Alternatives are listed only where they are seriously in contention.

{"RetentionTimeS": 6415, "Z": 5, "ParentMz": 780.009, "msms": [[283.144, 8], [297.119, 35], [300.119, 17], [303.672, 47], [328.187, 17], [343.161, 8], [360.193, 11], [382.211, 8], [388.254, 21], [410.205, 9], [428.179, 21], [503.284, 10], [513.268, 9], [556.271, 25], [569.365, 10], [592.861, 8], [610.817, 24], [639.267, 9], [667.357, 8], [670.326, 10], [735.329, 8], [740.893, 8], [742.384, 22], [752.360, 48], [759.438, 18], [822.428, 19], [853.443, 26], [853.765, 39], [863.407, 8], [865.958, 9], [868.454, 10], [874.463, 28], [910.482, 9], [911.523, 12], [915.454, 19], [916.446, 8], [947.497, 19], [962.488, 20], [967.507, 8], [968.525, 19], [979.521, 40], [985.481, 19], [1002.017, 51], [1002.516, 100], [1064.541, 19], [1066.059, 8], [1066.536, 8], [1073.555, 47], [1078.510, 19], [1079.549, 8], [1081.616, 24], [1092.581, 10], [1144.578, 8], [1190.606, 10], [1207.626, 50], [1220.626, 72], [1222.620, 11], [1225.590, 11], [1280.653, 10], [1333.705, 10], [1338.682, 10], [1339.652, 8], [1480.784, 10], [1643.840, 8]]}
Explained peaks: y(3) +LQK (388.254) | y(4) +D (503.284) | y(6) +QK (759.438) | y(7) +D (874.463) | y(8) +Q (1002.516) | y(9) +A (1073.555) | y(10) +F (1220.626) | y(10)^2+ (610.817) | y(11) +I (1333.705) | y(11)^2+ (667.357) | y(12) +F (1480.784) | y(12)^2+ (740.893) | y(13) +Y (1643.840) | y(13)^2+ (822.428) | y(16)^2+ +PYV (1002.017) | y(17)^2+ +K (1066.059) | y(21)^3+ (853.443) | b(17)^2+ (947.497) | b(23)^2+ (1338.682) | y(8)-NH3 (985.481) | y(20)-NH3^2+ (1222.620) | b(3)-H2O (297.119) | b(4)-H2O (410.205) | b(6)-H2O (639.267) | b(7)-H2O (752.360) | b(9)-H2O (979.521) | b(11)-H2O (1207.626) | internal PSD (300.119) | internal VID (328.187) | internal LDN (343.161) | internal PYV (360.193) | internal PSDQ (428.179) | internal PSDQK (556.271) | internal PYVYF (670.326)
Candidate: EQGLDNLKVIDLPSDQKPYVYFIFAQDQKDLQK 90%
Modifications: none | Molecular formula: C178H275N43O55 | Monoisotopic mass: 3895.0044 Da | Matched intensity: 67% | Bond coverage: 13 of 32 | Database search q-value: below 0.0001 | Residues the ladder does not order: E1-L12, P13-Q16, P18-V20, Q28-K29, L31-K33

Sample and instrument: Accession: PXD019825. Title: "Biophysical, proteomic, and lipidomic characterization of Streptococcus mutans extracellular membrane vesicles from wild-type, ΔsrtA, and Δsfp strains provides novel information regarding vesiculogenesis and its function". This one is from Streptococcus mutans serotype C. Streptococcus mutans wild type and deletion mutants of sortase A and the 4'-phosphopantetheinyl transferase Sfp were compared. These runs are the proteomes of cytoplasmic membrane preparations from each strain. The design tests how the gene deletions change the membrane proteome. Conditions of this sample: material: cytoplasmic membrane; medium: Terleckyj defined medium; genotype: wild type. The protease here was trypsin. The instrument in this experiment was Q Exactive HF.